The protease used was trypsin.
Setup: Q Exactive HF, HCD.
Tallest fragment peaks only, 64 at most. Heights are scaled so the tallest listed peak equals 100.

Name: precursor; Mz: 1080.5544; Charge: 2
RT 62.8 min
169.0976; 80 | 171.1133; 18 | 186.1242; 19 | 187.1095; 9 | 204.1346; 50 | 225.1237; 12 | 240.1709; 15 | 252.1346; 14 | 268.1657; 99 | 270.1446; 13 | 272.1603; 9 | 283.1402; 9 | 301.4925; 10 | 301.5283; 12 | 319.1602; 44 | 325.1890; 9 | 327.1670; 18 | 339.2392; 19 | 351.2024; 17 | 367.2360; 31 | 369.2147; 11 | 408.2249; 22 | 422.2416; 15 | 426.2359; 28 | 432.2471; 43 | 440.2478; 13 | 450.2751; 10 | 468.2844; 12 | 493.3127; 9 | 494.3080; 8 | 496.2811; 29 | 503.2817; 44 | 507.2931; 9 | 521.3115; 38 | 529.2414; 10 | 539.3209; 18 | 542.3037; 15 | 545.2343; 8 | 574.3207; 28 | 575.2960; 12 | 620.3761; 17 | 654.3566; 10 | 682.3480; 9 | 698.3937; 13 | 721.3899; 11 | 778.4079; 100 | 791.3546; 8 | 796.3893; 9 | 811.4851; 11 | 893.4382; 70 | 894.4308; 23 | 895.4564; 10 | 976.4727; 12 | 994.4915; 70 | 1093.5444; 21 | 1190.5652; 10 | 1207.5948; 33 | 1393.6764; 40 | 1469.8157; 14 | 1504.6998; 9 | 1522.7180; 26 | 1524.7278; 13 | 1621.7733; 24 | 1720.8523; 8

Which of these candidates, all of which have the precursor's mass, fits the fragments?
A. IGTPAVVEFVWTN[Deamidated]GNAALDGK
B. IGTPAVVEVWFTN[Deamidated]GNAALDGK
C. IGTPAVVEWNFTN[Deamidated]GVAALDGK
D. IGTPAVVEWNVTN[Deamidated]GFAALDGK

The answer is IGTPAVVEWNVTN[Deamidated]GFAALDGK, option D.

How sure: secure
Fragment assignments:
int. PA 169.0976
b2 171.1133
y2-H2O 186.1242
y2-NH3 187.1095
y2 204.1346
int. TPA-H2O 252.1346
int. PAV 268.1657
int. TPA 270.1446
b3 272.1603
y3 319.1602
int. GTPA 327.1670
b4-H2O 351.2024
int. PAVV 367.2360
b4 369.2147
b5-H2O 422.2416
y4 432.2471
b5 440.2478
y5 503.2817
b6-H2O 521.3115
int. VEWN 529.2414
b6 539.3209
y6 574.3207
b7-H2O 620.3761
y7 721.3899
y8 778.4079
y9 893.4382
y10-H2O 976.4727
y10 994.4915
y11 1093.5444
y12-NH3 1190.5652
y12 1207.5948
y13 1393.6764
y14-H2O 1504.6998
y14 1522.7180
y15 1621.7733
y16 1720.8523